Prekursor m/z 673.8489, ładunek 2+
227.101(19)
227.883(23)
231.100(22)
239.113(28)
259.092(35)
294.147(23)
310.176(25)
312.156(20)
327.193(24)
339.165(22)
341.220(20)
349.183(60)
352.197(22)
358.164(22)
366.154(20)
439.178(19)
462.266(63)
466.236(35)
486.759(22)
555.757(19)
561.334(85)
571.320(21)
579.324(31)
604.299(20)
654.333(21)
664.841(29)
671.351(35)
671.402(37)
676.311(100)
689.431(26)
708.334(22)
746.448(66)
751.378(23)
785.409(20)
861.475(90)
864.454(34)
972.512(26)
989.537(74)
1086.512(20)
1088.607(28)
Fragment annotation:
y3: 349.18
y4: 462.27
y5: 561.33
y6: 689.43
y7: 746.45
y8: 861.48
y9: 989.54
y10: 1088.61
b2: 259.09
b3: 358.16
y9-NH3: 972.51
y9-NH3(2+): 486.76
a2: 231.10
parent-H2O(2+): 664.84
Assignment: EEVQDGKVISSR (0.99)
Modifications: none | Chemical formula: C55H95N17O22 | Precursor mass error: -0.4 ppm | Matched intensity: 48% | Protein: Keratin, type I cytoskeletal 17 (KRT17, Q04695) | Measured neutral mass: 1345.683 Da | Peptide ends: one end was not made by the enzyme

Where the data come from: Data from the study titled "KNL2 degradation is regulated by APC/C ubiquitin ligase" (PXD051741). Material from Arabidopsis thaliana was analysed. The study asks how the kinetochore protein KNL2 is degraded in Arabidopsis and tests the role of the APC/C ubiquitin ligase. Tagged KNL2 was affinity-purified from Arabidopsis suspension cells, and the co-purified proteins were identified by gel-based LC-MS/MS to find interaction partners, including ubiquitin-pathway proteins. The enzyme used for digestion was trypsin. Tandem mass spectra were obtained on maXis.